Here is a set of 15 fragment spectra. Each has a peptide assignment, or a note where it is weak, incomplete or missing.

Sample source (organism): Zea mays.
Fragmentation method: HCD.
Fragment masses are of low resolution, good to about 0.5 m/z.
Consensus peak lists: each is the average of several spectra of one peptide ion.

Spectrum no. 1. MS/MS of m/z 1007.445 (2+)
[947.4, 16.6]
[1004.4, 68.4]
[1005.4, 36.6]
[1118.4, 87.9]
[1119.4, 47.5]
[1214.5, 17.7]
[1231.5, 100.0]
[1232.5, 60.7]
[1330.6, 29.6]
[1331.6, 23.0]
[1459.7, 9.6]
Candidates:
1) YFEDEVLNGNWDEVER [90%]
Matched peaks:
[947.4, 16.6] y7
[1004.4, 68.4] y8
[1005.4, 36.6] y8 isotope
[1118.4, 87.9] y9
[1119.4, 47.5] y9 isotope
[1214.5, 17.7] y10-NH3
[1231.5, 100.0] y10
[1232.5, 60.7] y10 isotope
[1330.6, 29.6] y11
[1331.6, 23.0] y11 isotope
[1459.7, 9.6] y12

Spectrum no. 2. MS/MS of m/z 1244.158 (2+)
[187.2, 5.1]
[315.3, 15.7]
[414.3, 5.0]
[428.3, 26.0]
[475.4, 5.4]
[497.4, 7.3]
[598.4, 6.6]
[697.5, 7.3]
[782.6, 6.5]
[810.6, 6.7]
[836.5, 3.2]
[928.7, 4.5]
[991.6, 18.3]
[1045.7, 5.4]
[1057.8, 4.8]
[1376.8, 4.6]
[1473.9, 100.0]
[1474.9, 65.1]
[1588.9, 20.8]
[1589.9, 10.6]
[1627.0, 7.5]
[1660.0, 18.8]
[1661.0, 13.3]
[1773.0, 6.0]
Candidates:
1) VSQIVTSLADPSANIIFGAVVDDR [90%]
Matched peaks:
[187.2, 5.1] b2
[315.3, 15.7] b3
[414.3, 5.0] ?
[428.3, 26.0] b4
[475.4, 5.4] ?
[497.4, 7.3] ?
[598.4, 6.6] ?
[697.5, 7.3] b7-H2O
[782.6, 6.5] ?
[810.6, 6.7] b8-H2O
[836.5, 3.2] ?
[928.7, 4.5] ?
[991.6, 18.3] y9
[1045.7, 5.4] ?
[1057.8, 4.8] ?
[1376.8, 4.6] y13
[1473.9, 100.0] y14
[1474.9, 65.1] y14 isotope
[1588.9, 20.8] y15
[1589.9, 10.6] y15 isotope
[1627.0, 7.5] ?
[1660.0, 18.8] y16
[1661.0, 13.3] y16 isotope
[1773.0, 6.0] y17

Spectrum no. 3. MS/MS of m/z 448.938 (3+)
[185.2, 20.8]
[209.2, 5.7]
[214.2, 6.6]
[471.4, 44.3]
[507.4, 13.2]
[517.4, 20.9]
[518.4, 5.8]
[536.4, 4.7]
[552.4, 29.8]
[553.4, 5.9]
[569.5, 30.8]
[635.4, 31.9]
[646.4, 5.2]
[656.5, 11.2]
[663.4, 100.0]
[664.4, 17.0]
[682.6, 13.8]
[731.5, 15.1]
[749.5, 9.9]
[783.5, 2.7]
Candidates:
1) YRGASQLVLLPK [60%]
2) something unlisted [40%]
Matched peaks:
[185.2, 20.8] ?
[209.2, 5.7] ?
[214.2, 6.6] ?
[471.4, 44.3] ?
[507.4, 13.2] a5
[517.4, 20.9] b5-H2O
[518.4, 5.8] ?
[536.4, 4.7] ?
[552.4, 29.8] y5-NH3
[553.4, 5.9] y5-NH3 isotope
[569.5, 30.8] y5
[635.4, 31.9] ?
[646.4, 5.2] b6-NH3
[656.5, 11.2] ?
[663.4, 100.0] b6
[664.4, 17.0] b6 isotope
[682.6, 13.8] y6
[731.5, 15.1] ?
[749.5, 9.9] ?
[783.5, 2.7] ?

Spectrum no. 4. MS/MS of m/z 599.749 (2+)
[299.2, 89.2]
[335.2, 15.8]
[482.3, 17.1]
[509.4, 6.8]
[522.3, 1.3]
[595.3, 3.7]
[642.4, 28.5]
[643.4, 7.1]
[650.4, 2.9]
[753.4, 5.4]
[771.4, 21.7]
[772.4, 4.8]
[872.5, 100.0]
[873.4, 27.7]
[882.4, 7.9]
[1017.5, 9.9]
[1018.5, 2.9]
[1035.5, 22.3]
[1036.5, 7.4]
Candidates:
1) YYTEC[+57.0215]FGMK [99%]
Matched peaks:
[299.2, 89.2] a2
[335.2, 15.8] y3
[482.3, 17.1] y4
[509.4, 6.8] y8-H2O++
[522.3, 1.3] ?
[595.3, 3.7] ?
[642.4, 28.5] y5
[643.4, 7.1] y5 isotope
[650.4, 2.9] ?
[753.4, 5.4] y6-H2O
[771.4, 21.7] y6
[772.4, 4.8] y6 isotope
[872.5, 100.0] y7
[873.4, 27.7] y7 isotope
[882.4, 7.9] ?
[1017.5, 9.9] y8-H2O
[1018.5, 2.9] ?
[1035.5, 22.3] y8
[1036.5, 7.4] y8 isotope

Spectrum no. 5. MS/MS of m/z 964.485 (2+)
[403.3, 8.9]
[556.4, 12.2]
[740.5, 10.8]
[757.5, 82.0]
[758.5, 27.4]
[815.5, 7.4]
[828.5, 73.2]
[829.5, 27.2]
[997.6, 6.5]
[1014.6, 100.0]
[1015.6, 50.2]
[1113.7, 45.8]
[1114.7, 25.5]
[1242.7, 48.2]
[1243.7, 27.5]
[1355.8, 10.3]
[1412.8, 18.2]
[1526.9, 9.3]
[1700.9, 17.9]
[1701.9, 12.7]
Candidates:
1) VQSSNGLEVWAGPLSNNR [99%]
Matched peaks:
[403.3, 8.9] y3
[556.4, 12.2] b6-NH3
[740.5, 10.8] y7-NH3
[757.5, 82.0] y7
[758.5, 27.4] y7 isotope
[815.5, 7.4] b8
[828.5, 73.2] y8
[829.5, 27.2] y8 isotope
[997.6, 6.5] y9-NH3
[1014.6, 100.0] y9
[1015.6, 50.2] y9 isotope
[1113.7, 45.8] y10
[1114.7, 25.5] y10 isotope
[1242.7, 48.2] y11
[1243.7, 27.5] y11 isotope
[1355.8, 10.3] y12
[1412.8, 18.2] y13
[1526.9, 9.3] y14
[1700.9, 17.9] y16
[1701.9, 12.7] y16 isotope

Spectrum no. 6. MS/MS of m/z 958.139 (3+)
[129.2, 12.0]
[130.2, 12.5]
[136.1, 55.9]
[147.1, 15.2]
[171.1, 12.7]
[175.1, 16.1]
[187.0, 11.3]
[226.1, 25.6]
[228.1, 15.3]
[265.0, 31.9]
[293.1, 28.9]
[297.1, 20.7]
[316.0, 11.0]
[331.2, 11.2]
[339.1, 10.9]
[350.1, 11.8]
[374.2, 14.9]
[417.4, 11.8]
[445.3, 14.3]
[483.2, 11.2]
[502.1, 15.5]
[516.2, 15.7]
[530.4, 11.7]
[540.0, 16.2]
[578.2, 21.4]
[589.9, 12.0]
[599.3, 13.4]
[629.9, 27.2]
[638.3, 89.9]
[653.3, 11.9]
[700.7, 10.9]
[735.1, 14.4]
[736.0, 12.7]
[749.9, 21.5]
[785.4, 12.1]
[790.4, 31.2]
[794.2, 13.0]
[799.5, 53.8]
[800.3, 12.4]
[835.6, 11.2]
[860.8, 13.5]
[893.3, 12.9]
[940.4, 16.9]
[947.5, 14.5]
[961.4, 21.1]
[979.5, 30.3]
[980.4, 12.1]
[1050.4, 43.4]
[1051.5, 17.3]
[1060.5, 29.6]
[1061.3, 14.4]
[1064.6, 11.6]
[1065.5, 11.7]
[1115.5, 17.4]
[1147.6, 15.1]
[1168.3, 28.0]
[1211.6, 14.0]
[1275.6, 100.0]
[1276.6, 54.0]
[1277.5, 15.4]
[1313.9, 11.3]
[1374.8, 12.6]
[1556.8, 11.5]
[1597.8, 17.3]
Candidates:
1) YEGTSPAGSHKPNTAVPQAWYNAAAGVK [99%]
Matched peaks:
[129.2, 12.0] ?
[130.2, 12.5] ?
[136.1, 55.9] imm(Y)
[147.1, 15.2] y1
[171.1, 12.7] ?
[175.1, 16.1] ?
[187.0, 11.3] ?
[226.1, 25.6] ?
[228.1, 15.3] y2-H2O
[265.0, 31.9] a2
[293.1, 28.9] b2
[297.1, 20.7] ?
[316.0, 11.0] y7++
[331.2, 11.2] ?
[339.1, 10.9] ?
[350.1, 11.8] b3
[374.2, 14.9] y4
[417.4, 11.8] ?
[445.3, 14.3] y5
[483.2, 11.2] ?
[502.1, 15.5] ?
[516.2, 15.7] y6
[530.4, 11.7] ?
[540.0, 16.2] ?
[578.2, 21.4] ?
[589.9, 12.0] y11++
[599.3, 13.4] ?
[629.9, 27.2] ?
[638.3, 89.9] y12++
[653.3, 11.9] ?
[700.7, 10.9] ?
[735.1, 14.4] ?
[736.0, 12.7] ?
[749.9, 21.5] b15++
[785.4, 12.1] ?
[790.4, 31.2] b16-H2O++
[794.2, 13.0] ?
[799.5, 53.8] b16++
[800.3, 12.4] ?
[835.6, 11.2] ?
[860.8, 13.5] y26+++
[893.3, 12.9] ?
[940.4, 16.9] ?
[947.5, 14.5] b19++
[961.4, 21.1] y9-H2O
[979.5, 30.3] y9
[980.4, 12.1] y9 isotope
[1050.4, 43.4] y10
[1051.5, 17.3] y10 isotope
[1060.5, 29.6] ?
[1061.3, 14.4] ?
[1064.6, 11.6] ?
[1065.5, 11.7] ?
[1115.5, 17.4] b11
[1147.6, 15.1] ?
[1168.3, 28.0] y23++
[1211.6, 14.0] y24++
[1275.6, 100.0] y12
[1276.6, 54.0] y12 isotope
[1277.5, 15.4] ?
[1313.9, 11.3] b26++
[1374.8, 12.6] y13
[1556.8, 11.5] ?
[1597.8, 17.3] b16

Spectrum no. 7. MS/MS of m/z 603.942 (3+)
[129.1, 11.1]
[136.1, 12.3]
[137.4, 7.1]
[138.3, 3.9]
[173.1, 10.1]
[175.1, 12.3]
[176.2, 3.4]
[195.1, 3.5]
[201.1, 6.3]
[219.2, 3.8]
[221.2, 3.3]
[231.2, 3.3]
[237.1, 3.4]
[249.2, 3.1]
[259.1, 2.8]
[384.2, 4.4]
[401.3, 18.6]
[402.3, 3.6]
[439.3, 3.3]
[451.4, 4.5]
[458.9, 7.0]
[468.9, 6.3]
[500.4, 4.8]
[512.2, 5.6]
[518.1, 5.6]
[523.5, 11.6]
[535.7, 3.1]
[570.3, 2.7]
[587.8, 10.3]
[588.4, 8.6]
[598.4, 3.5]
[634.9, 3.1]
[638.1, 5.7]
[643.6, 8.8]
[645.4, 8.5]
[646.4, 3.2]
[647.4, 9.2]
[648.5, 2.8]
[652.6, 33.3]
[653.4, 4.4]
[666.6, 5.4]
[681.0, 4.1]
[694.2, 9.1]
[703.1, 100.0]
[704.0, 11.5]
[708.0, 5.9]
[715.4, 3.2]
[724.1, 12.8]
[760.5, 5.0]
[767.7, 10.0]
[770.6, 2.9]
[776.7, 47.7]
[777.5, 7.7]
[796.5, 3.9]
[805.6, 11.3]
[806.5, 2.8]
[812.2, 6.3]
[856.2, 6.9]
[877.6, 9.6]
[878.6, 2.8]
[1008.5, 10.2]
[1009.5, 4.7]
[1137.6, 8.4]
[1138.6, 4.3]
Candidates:
1) VTYN[+0.9840]GHEMTEFVPER [99%]
Matched peaks:
[129.1, 11.1] ?
[136.1, 12.3] imm(Y)
[137.4, 7.1] ?
[138.3, 3.9] ?
[173.1, 10.1] a2
[175.1, 12.3] y1
[176.2, 3.4] ?
[195.1, 3.5] ?
[201.1, 6.3] ?
[219.2, 3.8] ?
[221.2, 3.3] ?
[231.2, 3.3] ?
[237.1, 3.4] ?
[249.2, 3.1] ?
[259.1, 2.8] ?
[384.2, 4.4] y3-NH3
[401.3, 18.6] y3
[402.3, 3.6] y3 isotope
[439.3, 3.3] y7++
[451.4, 4.5] ?
[458.9, 7.0] ?
[468.9, 6.3] ?
[500.4, 4.8] y4
[512.2, 5.6] ?
[518.1, 5.6] ?
[523.5, 11.6] ?
[535.7, 3.1] ?
[570.3, 2.7] ?
[587.8, 10.3] ?
[588.4, 8.6] ?
[598.4, 3.5] ?
[634.9, 3.1] ?
[638.1, 5.7] y10++
[643.6, 8.8] ?
[645.4, 8.5] a6
[646.4, 3.2] ?
[647.4, 9.2] y5
[648.5, 2.8] y5 isotope
[652.6, 33.3] ?
[653.4, 4.4] ?
[666.6, 5.4] y11++
[681.0, 4.1] ?
[694.2, 9.1] ?
[703.1, 100.0] ?
[704.0, 11.5] ?
[708.0, 5.9] ?
[715.4, 3.2] ?
[724.1, 12.8] y12++
[760.5, 5.0] ?
[767.7, 10.0] ?
[770.6, 2.9] ?
[776.7, 47.7] y6
[777.5, 7.7] y6 isotope
[796.5, 3.9] ?
[805.6, 11.3] y13++
[806.5, 2.8] ?
[812.2, 6.3] ?
[856.2, 6.9] y14++
[877.6, 9.6] y7
[878.6, 2.8] y7 isotope
[1008.5, 10.2] y8
[1009.5, 4.7] y8 isotope
[1137.6, 8.4] y9
[1138.6, 4.3] y9 isotope

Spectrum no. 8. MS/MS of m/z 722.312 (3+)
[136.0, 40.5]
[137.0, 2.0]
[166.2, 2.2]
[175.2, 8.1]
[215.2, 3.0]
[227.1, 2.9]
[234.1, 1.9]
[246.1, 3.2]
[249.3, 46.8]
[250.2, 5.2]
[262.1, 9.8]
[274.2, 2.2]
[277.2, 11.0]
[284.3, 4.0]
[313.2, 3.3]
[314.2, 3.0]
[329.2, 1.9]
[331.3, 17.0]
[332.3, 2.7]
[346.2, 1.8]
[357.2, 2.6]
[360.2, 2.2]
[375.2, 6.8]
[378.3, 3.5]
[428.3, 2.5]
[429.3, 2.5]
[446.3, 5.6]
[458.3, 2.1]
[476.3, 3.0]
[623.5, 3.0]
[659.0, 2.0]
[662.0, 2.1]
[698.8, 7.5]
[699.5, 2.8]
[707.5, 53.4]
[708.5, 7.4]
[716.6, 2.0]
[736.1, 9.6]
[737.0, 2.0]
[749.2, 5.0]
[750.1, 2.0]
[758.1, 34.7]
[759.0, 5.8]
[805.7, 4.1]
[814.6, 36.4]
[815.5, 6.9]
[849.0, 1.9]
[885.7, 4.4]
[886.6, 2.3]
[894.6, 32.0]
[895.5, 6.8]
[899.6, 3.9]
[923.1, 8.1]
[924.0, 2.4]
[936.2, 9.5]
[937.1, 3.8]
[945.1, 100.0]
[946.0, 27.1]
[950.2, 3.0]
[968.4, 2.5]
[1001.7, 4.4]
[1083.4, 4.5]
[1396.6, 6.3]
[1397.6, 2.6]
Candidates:
1) YITC[+57.0215]LTPAC[+57.0215]SC[+57.0215]NYDDRR [99%]
Matched peaks:
[136.0, 40.5] imm(Y)
[137.0, 2.0] ?
[166.2, 2.2] y2++
[175.2, 8.1] y1
[215.2, 3.0] ?
[227.1, 2.9] ?
[234.1, 1.9] ?
[246.1, 3.2] ?
[249.3, 46.8] a2
[250.2, 5.2] ?
[262.1, 9.8] ?
[274.2, 2.2] ?
[277.2, 11.0] b2
[284.3, 4.0] ?
[313.2, 3.3] y2-H2O
[314.2, 3.0] ?
[329.2, 1.9] ?
[331.3, 17.0] y2
[332.3, 2.7] ?
[346.2, 1.8] ?
[357.2, 2.6] ?
[360.2, 2.2] b3-H2O
[375.2, 6.8] ?
[378.3, 3.5] b3
[428.3, 2.5] y3-H2O
[429.3, 2.5] y3-NH3
[446.3, 5.6] y3
[458.3, 2.1] ?
[476.3, 3.0] ?
[623.5, 3.0] ?
[659.0, 2.0] y10++
[662.0, 2.1] ?
[698.8, 7.5] ?
[699.5, 2.8] ?
[707.5, 53.4] y11++
[708.5, 7.4] ?
[716.6, 2.0] ?
[736.1, 9.6] ?
[737.0, 2.0] ?
[749.2, 5.0] ?
[750.1, 2.0] ?
[758.1, 34.7] y12++
[759.0, 5.8] ?
[805.7, 4.1] ?
[814.6, 36.4] y13++
[815.5, 6.9] ?
[849.0, 1.9] ?
[885.7, 4.4] ?
[886.6, 2.3] ?
[894.6, 32.0] y14++
[895.5, 6.8] ?
[899.6, 3.9] ?
[923.1, 8.1] ?
[924.0, 2.4] ?
[936.2, 9.5] y15-H2O++
[937.1, 3.8] ?
[945.1, 100.0] y15++
[946.0, 27.1] ?
[950.2, 3.0] ?
[968.4, 2.5] ?
[1001.7, 4.4] y16++
[1083.4, 4.5] ?
[1396.6, 6.3] y11-NH3
[1397.6, 2.6] y11-NH3 isotope

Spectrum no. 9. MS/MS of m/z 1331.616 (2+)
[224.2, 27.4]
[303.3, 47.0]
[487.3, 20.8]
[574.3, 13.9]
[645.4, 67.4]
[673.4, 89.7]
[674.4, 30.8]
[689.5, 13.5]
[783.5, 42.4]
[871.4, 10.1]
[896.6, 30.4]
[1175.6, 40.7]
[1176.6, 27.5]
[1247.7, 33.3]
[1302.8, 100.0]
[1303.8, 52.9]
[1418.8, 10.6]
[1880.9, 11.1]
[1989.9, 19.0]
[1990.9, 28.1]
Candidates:
1) WFSDHPEYLANPFYIGGDSYVGK [60%]
2) something unlisted [40%]
Matched peaks:
[224.2, 27.4] ?
[303.3, 47.0] y3
[487.3, 20.8] ?
[574.3, 13.9] ?
[645.4, 67.4] a5
[673.4, 89.7] b5
[674.4, 30.8] b5 isotope
[689.5, 13.5] ?
[783.5, 42.4] ?
[871.4, 10.1] a7
[896.6, 30.4] ?
[1175.6, 40.7] b9
[1176.6, 27.5] b9 isotope
[1247.7, 33.3] ?
[1302.8, 100.0] y12
[1303.8, 52.9] y12 isotope
[1418.8, 10.6] ?
[1880.9, 11.1] b15
[1989.9, 19.0] y18
[1990.9, 28.1] y18 isotope

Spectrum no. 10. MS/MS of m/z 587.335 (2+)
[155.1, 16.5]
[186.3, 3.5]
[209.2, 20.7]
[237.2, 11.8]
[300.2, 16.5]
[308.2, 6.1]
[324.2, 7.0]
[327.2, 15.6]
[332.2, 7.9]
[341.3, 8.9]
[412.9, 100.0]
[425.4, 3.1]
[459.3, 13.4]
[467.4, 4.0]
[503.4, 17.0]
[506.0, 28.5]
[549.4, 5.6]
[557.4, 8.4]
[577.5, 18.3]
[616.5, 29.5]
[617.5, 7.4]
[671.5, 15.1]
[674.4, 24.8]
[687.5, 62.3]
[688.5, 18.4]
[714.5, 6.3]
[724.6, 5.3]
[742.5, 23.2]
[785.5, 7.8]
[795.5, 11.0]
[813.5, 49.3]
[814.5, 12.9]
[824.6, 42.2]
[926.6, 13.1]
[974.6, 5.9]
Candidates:
1) YSVHALAAITK [99%]
Matched peaks:
[155.1, 16.5] ?
[186.3, 3.5] ?
[209.2, 20.7] ?
[237.2, 11.8] ?
[300.2, 16.5] ?
[308.2, 6.1] ?
[324.2, 7.0] ?
[327.2, 15.6] ?
[332.2, 7.9] b3-H2O
[341.3, 8.9] ?
[412.9, 100.0] y8++
[425.4, 3.1] ?
[459.3, 13.4] a4
[467.4, 4.0] ?
[503.4, 17.0] y5
[506.0, 28.5] y10++
[549.4, 5.6] ?
[557.4, 8.4] ?
[577.5, 18.3] ?
[616.5, 29.5] y6
[617.5, 7.4] y6 isotope
[671.5, 15.1] b6
[674.4, 24.8] ?
[687.5, 62.3] y7
[688.5, 18.4] y7 isotope
[714.5, 6.3] a7
[724.6, 5.3] b7-H2O
[742.5, 23.2] b7
[785.5, 7.8] a8
[795.5, 11.0] b8-H2O
[813.5, 49.3] b8
[814.5, 12.9] b8 isotope
[824.6, 42.2] y8
[926.6, 13.1] b9
[974.6, 5.9] ?

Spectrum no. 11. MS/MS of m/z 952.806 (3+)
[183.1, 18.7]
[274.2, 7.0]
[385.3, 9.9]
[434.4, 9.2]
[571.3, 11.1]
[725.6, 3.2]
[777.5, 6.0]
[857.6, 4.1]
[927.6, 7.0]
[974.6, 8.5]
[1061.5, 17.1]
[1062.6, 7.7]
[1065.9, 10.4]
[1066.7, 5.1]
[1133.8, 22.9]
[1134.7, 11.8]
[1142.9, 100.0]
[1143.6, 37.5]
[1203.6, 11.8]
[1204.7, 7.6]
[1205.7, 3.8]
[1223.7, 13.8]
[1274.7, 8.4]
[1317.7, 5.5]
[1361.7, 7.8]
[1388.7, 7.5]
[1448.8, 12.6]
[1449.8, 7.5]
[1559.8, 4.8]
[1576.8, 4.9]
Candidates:
1) VTVIC[+57.0215]PGPIETLQSSAAASSSQTHSAEK [90%]
Matched peaks:
[183.1, 18.7] b2-H2O
[274.2, 7.0] ?
[385.3, 9.9] a4
[434.4, 9.2] y4
[571.3, 11.1] y5
[725.6, 3.2] ?
[777.5, 6.0] ?
[857.6, 4.1] ?
[927.6, 7.0] ?
[974.6, 8.5] y9
[1061.5, 17.1] y10
[1062.6, 7.7] y10 isotope
[1065.9, 10.4] y21++
[1066.7, 5.1] b10
[1133.8, 22.9] y23-H2O++
[1134.7, 11.8] ?
[1142.9, 100.0] y23++
[1143.6, 37.5] ?
[1203.6, 11.8] y12
[1204.7, 7.6] y12 isotope
[1205.7, 3.8] ?
[1223.7, 13.8] ?
[1274.7, 8.4] y13
[1317.7, 5.5] ?
[1361.7, 7.8] y14
[1388.7, 7.5] ?
[1448.8, 12.6] y15
[1449.8, 7.5] y15 isotope
[1559.8, 4.8] y16-NH3
[1576.8, 4.9] y16

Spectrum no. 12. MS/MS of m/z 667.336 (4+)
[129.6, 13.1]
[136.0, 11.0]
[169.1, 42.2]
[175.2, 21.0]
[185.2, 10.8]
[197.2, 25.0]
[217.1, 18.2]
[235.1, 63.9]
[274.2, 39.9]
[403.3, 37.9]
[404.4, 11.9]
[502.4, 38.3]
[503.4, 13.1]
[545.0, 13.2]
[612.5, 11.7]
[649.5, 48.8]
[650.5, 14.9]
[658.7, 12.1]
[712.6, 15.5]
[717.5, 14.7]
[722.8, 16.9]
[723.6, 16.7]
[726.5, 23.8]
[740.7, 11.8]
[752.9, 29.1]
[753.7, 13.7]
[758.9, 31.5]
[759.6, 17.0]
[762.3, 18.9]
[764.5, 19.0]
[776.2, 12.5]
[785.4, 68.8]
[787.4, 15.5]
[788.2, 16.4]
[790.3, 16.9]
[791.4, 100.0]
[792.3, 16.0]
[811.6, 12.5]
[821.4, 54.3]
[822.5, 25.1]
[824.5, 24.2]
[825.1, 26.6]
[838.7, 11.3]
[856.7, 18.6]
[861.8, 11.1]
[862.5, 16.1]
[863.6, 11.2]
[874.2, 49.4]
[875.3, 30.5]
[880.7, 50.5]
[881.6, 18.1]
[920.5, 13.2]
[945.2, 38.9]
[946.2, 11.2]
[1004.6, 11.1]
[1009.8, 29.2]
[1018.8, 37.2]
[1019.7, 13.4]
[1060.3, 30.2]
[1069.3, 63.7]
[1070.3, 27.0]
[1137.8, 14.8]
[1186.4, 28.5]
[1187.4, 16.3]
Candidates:
1) VPVPHTFEGEEAREPAVGDFVEVR [99%]
Matched peaks:
[129.6, 13.1] ?
[136.0, 11.0] ?
[169.1, 42.2] a2
[175.2, 21.0] y1
[185.2, 10.8] ?
[197.2, 25.0] b2
[217.1, 18.2] ?
[235.1, 63.9] ?
[274.2, 39.9] y2
[403.3, 37.9] y3
[404.4, 11.9] y3 isotope
[502.4, 38.3] y4
[503.4, 13.1] y4 isotope
[545.0, 13.2] y10++
[612.5, 11.7] ?
[649.5, 48.8] y5
[650.5, 14.9] y5 isotope
[658.7, 12.1] ?
[712.6, 15.5] ?
[717.5, 14.7] ?
[722.8, 16.9] ?
[723.6, 16.7] ?
[726.5, 23.8] ?
[740.7, 11.8] ?
[752.9, 29.1] ?
[753.7, 13.7] ?
[758.9, 31.5] y20+++
[759.6, 17.0] ?
[762.3, 18.9] ?
[764.5, 19.0] y6
[776.2, 12.5] ?
[785.4, 68.8] ?
[787.4, 15.5] y14++
[788.2, 16.4] ?
[790.3, 16.9] b14++
[791.4, 100.0] y21+++
[792.3, 16.0] ?
[811.6, 12.5] ?
[821.4, 54.3] y7
[822.5, 25.1] y7 isotope
[824.5, 24.2] ?
[825.1, 26.6] ?
[838.7, 11.3] b15++
[856.7, 18.6] y23+++
[861.8, 11.1] ?
[862.5, 16.1] ?
[863.6, 11.2] ?
[874.2, 49.4] b16++
[875.3, 30.5] ?
[880.7, 50.5] y16++
[881.6, 18.1] ?
[920.5, 13.2] y8
[945.2, 38.9] y17++
[946.2, 11.2] ?
[1004.6, 11.1] ?
[1009.8, 29.2] b19++ or y18-H2O++
[1018.8, 37.2] y18++
[1019.7, 13.4] ?
[1060.3, 30.2] ?
[1069.3, 63.7] y19++
[1070.3, 27.0] ?
[1137.8, 14.8] y20++
[1186.4, 28.5] y21++
[1187.4, 16.3] ?

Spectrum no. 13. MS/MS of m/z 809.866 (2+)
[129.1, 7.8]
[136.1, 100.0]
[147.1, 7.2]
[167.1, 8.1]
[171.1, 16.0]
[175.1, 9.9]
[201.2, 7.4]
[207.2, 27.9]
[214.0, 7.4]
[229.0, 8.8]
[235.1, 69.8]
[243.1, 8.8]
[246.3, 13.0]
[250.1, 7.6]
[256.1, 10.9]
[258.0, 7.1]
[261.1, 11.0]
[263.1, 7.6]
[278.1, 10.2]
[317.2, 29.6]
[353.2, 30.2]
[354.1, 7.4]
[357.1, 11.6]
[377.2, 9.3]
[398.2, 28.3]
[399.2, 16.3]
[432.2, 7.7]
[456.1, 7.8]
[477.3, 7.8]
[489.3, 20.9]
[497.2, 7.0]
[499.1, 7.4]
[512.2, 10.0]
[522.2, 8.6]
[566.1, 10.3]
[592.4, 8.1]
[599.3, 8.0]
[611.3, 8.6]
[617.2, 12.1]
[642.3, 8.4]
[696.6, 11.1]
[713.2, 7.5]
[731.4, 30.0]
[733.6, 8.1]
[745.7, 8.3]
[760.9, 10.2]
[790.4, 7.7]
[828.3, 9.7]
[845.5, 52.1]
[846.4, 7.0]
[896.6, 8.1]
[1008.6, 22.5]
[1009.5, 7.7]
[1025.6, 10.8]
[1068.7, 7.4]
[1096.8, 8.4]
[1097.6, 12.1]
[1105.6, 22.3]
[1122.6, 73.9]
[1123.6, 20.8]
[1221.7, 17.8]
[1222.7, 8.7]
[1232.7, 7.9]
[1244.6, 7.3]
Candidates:
1) YAYVNYNNQGDAAR [99%]
Matched peaks:
[129.1, 7.8] ?
[136.1, 100.0] ?
[147.1, 7.2] ?
[167.1, 8.1] ?
[171.1, 16.0] ?
[175.1, 9.9] y1
[201.2, 7.4] ?
[207.2, 27.9] a2
[214.0, 7.4] ?
[229.0, 8.8] ?
[235.1, 69.8] b2
[243.1, 8.8] ?
[246.3, 13.0] y2
[250.1, 7.6] ?
[256.1, 10.9] ?
[258.0, 7.1] ?
[261.1, 11.0] ?
[263.1, 7.6] ?
[278.1, 10.2] ?
[317.2, 29.6] y3
[353.2, 30.2] ?
[354.1, 7.4] ?
[357.1, 11.6] ?
[377.2, 9.3] ?
[398.2, 28.3] b3
[399.2, 16.3] ?
[432.2, 7.7] y4
[456.1, 7.8] ?
[477.3, 7.8] ?
[489.3, 20.9] y5
[497.2, 7.0] ?
[499.1, 7.4] ?
[512.2, 10.0] ?
[522.2, 8.6] ?
[566.1, 10.3] ?
[592.4, 8.1] ?
[599.3, 8.0] ?
[611.3, 8.6] b5
[617.2, 12.1] ?
[642.3, 8.4] ?
[696.6, 11.1] ?
[713.2, 7.5] ?
[731.4, 30.0] y7
[733.6, 8.1] ?
[745.7, 8.3] ?
[760.9, 10.2] ?
[790.4, 7.7] ?
[828.3, 9.7] ?
[845.5, 52.1] y8
[846.4, 7.0] y8 isotope
[896.6, 8.1] ?
[1008.6, 22.5] y9
[1009.5, 7.7] y9 isotope
[1025.6, 10.8] ?
[1068.7, 7.4] ?
[1096.8, 8.4] ?
[1097.6, 12.1] ?
[1105.6, 22.3] y10-NH3
[1122.6, 73.9] y10
[1123.6, 20.8] y10 isotope
[1221.7, 17.8] y11
[1222.7, 8.7] y11 isotope
[1232.7, 7.9] ?
[1244.6, 7.3] ?

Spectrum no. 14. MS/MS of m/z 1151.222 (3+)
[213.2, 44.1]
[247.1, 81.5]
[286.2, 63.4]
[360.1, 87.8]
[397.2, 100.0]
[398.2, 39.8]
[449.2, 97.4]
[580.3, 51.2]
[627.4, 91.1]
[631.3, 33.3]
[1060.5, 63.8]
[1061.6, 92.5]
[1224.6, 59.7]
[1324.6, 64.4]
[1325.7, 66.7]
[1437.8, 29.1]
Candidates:
1) YTIAMLGYADEDKTTVLELTYNYGVTEYSK [60%]
2) something unlisted [40%]
Matched peaks:
[213.2, 44.1] ?
[247.1, 81.5] b2-H2O
[286.2, 63.4] ?
[360.1, 87.8] b3-H2O
[397.2, 100.0] y3
[398.2, 39.8] ?
[449.2, 97.4] b4
[580.3, 51.2] b5
[627.4, 91.1] y5
[631.3, 33.3] ?
[1060.5, 63.8] y9
[1061.6, 92.5] ?
[1224.6, 59.7] ?
[1324.6, 64.4] y11
[1325.7, 66.7] b12-H2O
[1437.8, 29.1] y12

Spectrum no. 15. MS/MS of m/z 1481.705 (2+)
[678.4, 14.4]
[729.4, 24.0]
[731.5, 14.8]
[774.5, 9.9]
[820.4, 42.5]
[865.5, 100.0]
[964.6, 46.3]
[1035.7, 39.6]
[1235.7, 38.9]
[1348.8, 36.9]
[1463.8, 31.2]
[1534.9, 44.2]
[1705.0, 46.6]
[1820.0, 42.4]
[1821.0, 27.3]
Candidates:
1) VPTDSC[+57.0215]C[+57.0215]PLLDGLADLEAAVC[+57.0215]LC[+57.0215]TALK [90%]
Matched peaks:
[678.4, 14.4] ?
[729.4, 24.0] ?
[731.5, 14.8] ?
[774.5, 9.9] ?
[820.4, 42.5] b7
[865.5, 100.0] y7
[964.6, 46.3] y8
[1035.7, 39.6] y9
[1235.7, 38.9] y11
[1348.8, 36.9] y12
[1463.8, 31.2] y13
[1534.9, 44.2] y14
[1705.0, 46.6] y16
[1820.0, 42.4] y17
[1821.0, 27.3] y17 isotope